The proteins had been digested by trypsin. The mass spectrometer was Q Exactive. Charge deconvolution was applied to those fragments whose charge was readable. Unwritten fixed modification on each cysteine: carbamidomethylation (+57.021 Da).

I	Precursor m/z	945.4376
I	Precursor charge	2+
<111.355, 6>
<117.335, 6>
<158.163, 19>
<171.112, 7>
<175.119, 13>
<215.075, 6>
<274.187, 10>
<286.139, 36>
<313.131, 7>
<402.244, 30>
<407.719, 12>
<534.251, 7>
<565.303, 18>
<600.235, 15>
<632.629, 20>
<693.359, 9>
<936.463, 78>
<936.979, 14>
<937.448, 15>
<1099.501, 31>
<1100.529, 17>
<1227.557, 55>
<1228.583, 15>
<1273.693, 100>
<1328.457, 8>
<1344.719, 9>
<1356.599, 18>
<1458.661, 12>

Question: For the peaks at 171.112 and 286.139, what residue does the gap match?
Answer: A residue mass of 115.027, that of aspartate (D), matches the observed gap of 115.027.

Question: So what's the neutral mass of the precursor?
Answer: Mass (neutral) 1888.861 Da, computed as (m/z − 1.00728) × 2.

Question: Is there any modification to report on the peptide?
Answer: No, none to report.

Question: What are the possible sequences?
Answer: VADFTEQYNEQYGAVR (99%)

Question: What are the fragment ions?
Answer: 175.119 [y1+] | 274.187 [y2+] | 402.244 [y4+] | 565.303 [y5+] | 693.359 [y6+] | 936.463 [y8+] | 1099.501 [y9+] | 1227.557 [y10+] | 1356.599 [y11+] | 171.112 [b2+] | 286.139 [b3+] | 534.251 [b5+]

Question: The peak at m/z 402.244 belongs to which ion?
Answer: m/z: 402.244 | Ion: y4+ | Description: the last 4 residues (GAVR), charge 1+